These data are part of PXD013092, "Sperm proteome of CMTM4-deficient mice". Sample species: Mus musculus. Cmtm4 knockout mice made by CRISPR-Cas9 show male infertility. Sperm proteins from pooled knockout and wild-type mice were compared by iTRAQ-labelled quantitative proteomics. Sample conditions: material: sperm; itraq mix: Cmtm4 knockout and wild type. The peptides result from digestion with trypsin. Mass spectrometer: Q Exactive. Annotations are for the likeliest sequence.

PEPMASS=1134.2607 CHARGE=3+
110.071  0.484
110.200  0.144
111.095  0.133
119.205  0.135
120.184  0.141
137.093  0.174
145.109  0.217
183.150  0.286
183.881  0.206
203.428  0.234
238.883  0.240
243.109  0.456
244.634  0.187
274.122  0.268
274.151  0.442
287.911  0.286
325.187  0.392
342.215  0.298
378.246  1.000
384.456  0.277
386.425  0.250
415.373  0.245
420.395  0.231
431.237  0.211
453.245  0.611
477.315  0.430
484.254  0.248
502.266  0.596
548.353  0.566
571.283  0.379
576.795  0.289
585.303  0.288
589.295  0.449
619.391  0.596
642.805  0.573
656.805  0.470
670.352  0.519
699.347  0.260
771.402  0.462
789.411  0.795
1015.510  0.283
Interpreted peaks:
110.071	immonium H
145.109	cleaved tag
243.109	internal-NQ
274.122	internal-C[Carbamidomethyl]I
274.151	b1
325.187	internal-PIN
378.246	y2
453.245	internal-PINQ
477.315	y3
484.254	b3-H2O
502.266	b3
548.353	y4
571.283	b4-H2O
576.795	b9^2
589.295	b4
619.391	y5
656.805	b10^2
670.352	b5-H2O
771.402	b6-H2O
789.411	b6
1015.510	b8
Putative peptide: [iTRAQ4plex]-EVESVTPEHC[Carbamidomethyl]IFASNTSALPINQIAAVSK[iTRAQ4plex]
Est. probability: 90%
Could also be: none in contention
Molecular formula: C143[13C]6H242N38[15N]2O48S
Monoisotopic mass: 3399.7588 Da
Backbone bonds with an ion: 11 of 28
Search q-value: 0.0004
Protein match: Trifunctional enzyme subunit alpha, mitochondrial (Hadha, Q8BMS1)
Protein's organism: Mus musculus
Observed mass: 3399.760 Da
Residues whose order the peaks leave open: V2-E3, V5-T6, P7-E8, I11-I24, S28-K29